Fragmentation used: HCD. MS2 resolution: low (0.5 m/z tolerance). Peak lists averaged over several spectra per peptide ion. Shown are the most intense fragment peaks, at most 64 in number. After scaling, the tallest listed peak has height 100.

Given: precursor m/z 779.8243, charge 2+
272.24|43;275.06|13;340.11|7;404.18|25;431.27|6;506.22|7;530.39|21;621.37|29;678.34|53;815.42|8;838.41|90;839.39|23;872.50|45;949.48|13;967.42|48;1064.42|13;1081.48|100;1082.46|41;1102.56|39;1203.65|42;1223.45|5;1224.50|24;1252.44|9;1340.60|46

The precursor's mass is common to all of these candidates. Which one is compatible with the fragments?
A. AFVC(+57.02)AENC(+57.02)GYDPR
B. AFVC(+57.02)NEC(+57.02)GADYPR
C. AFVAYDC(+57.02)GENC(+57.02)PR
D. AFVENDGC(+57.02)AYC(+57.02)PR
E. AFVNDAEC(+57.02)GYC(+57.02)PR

B, which is AFVC(+57.02)NEC(+57.02)GADYPR. b and y ions that find a matching peak: 5 for A, 8 for B, 3 for C, 3 for D and 4 for E.

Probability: 99%
Fragment assignments: [(272.24, "y2+"), (340.11, "y6++"), (621.37, "y5+"), (678.34, "y6+"), (838.41, "y7+"), (839.39, "y7+ M+1"), (949.48, "y8-H2O+"), (967.42, "y8+"), (1064.42, "y9-NH3+"), (1081.48, "y9+"), (1082.46, "y9+ M+1"), (1223.45, "y10-H2O+"), (1224.50, "y10-NH3+"), (1340.60, "y11+")]